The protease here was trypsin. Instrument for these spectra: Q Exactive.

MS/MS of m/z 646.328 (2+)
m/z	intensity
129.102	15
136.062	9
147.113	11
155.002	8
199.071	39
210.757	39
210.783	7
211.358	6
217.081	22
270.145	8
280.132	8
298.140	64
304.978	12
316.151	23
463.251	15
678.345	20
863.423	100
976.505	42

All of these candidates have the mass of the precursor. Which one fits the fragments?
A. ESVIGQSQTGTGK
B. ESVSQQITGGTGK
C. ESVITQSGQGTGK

It's A: ESVIGQSQTGTGK. How many b and y ions match? 7 for A, 4 for B and 5 for C.

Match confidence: 0.99
Assignments:
129.102 → y1-H2O
147.113 → y1
199.071 → b2-H2O
217.081 → b2
298.140 → b3-H2O
316.151 → b3
463.251 → y5
678.345 → y7
863.423 → y9
976.505 → y10